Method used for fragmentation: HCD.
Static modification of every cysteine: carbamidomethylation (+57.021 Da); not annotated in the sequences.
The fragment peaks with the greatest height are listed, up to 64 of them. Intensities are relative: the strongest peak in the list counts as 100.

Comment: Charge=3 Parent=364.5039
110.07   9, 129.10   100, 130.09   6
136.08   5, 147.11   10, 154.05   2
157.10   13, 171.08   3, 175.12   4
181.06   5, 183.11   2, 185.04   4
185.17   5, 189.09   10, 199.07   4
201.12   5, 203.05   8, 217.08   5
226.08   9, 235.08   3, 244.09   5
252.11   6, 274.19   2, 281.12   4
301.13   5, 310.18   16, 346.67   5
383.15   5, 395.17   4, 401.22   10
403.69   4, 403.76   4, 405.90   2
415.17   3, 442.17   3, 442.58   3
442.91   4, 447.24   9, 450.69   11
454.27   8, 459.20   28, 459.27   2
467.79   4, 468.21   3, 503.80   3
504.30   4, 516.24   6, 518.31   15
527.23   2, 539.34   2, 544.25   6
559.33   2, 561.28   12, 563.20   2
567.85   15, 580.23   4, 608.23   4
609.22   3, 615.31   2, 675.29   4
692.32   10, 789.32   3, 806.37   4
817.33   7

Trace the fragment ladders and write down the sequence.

The precursor has m/z 364.5039 and charge 3+, which gives a neutral mass of 1090.490 Da.

y ladder, read from the C-terminal end, beginning with water plus a proton (19.018):
y1 147.11: +128.09 = K
y2 310.18: +163.07 = Y
y3 447.24: +137.06 = H
y4 561.28: +114.04 = N
y5 692.32: +131.04 = M
y6 806.37: +114.05 = N
Mass difference, last y ion to MH+: 285.13 = tentatively E + R, order unknown

Putting the steps together: [gap 285.13]NMNHYK. This is not a full sequence.

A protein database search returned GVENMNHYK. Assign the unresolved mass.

GVE weighs 285.132, for the gap of 285.13.
Its calculated mass is 1090.487 Da, and the precursor gives 1090.490.

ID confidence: 99%
Peak identities:
147.11 y1 +K
310.18 y2 +Y
447.24 y3 +H
561.28 y4 +N
692.32 y5 +M
346.67 y5++
806.37 y6 +N
403.69 y6++
468.21 y7++ +E
157.10 b2 +GV
130.09 y1-NH3
544.25 y4-NH3
675.29 y5-NH3
395.17 y6-NH3++
459.20 y7-H2O++
129.10 a2
226.08 internal EN-H2O
244.09 internal EN
252.11 internal NH
301.13 internal HY
383.15 internal MNH
415.17 internal NHY
110.07 imm. H
136.08 imm. Y